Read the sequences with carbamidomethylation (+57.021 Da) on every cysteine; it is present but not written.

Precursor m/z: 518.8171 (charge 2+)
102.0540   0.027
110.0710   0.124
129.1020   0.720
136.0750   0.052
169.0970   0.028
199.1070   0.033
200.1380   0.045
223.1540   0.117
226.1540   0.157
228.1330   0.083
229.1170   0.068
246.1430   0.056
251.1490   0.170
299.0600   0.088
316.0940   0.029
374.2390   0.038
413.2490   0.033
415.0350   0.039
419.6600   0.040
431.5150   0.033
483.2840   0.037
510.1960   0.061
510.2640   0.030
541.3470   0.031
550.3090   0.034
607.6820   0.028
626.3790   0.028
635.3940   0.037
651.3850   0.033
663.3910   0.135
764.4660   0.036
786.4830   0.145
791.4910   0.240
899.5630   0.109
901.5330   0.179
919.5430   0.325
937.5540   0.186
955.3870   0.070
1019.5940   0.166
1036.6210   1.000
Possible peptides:
1) HLNKGIKQV (99%)
Elemental formula: C46H81N15O12
Monoisotopic mass: 1035.6189 Da
Precursor error: +0.7 ppm
Share of listed intensity explained: 59%
Backbone bonds with an ion: 6 of 8
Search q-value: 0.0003
From protein: Glutamine synthetase (GLUL, P15104)
Residues: 8-16
Precursor neutral mass: 1035.620 Da
Order not shown by the fragments: N3-G5
Identified fragments: 110.0710 is imm(H), 223.1540 is a2+, 228.1330 is y2-H2O+, 229.1170 is y2-NH3+, 246.1430 is y2+, 251.1490 is b2+, 374.2390 is y3+, 413.2490 is int LNKG, 550.3090 is b5+, 635.3940 is a6+, 663.3910 is b6+, 786.4830 is y7+, 791.4910 is b7+, 899.5630 is y8+, 901.5330 is b8-H2O+, 919.5430 is b8+, 1036.6210 is precursor+

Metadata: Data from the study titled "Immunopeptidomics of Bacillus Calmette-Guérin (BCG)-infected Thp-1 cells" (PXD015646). Sample details: organism: Homo sapiens infected with Mycobacterium bovis BCG; strain: THP-1; material: macrophage-like cells (PMA-differentiated); treatment: infection with BCG-GFP; extract: HLA class I-bound peptides (W6/32 immunoprecipitation); fraction: pooled odd HPLC fractions. No enzymatic digestion preceded the measurement of these peptides. The mass spectrometer was Orbitrap Fusion Lumos.